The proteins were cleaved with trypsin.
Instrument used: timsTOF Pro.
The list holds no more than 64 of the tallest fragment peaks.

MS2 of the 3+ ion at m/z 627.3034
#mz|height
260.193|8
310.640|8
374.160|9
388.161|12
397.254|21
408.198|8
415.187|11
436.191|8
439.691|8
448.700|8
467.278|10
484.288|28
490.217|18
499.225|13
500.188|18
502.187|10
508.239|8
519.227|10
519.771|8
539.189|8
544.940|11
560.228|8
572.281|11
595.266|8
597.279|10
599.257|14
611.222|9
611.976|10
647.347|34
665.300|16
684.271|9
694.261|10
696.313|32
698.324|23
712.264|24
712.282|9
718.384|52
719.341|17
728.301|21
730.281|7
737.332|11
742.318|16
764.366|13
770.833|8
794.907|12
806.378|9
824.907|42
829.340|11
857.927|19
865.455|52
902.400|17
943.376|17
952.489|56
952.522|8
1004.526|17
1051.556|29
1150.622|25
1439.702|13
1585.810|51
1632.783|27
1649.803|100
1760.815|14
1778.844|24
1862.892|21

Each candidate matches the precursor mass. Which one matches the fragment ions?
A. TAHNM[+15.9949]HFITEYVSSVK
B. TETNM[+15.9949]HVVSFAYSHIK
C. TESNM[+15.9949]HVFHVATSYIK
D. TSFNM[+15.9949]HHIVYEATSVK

Option B.

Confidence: 0.99
Ion assignments: y2+ 260.193, internal YSH 388.161, y3+ 397.254, y4+ 484.288, b9-H2O++ 499.225, internal TNM[+15.9949]H 500.188, y5+ 647.347, b6-H2O+ 712.264, y6+ 718.384, b6+ 730.281, b13++ 742.318, b7+ 829.340, y7+ 865.455, y8+ 952.489, y9+ 1051.556, y10+ 1150.622, y14-CH4SO+ 1585.810, y14-NH3+ 1632.783, y14+ 1649.803, y15-H2O+ 1760.815, y15+ 1778.844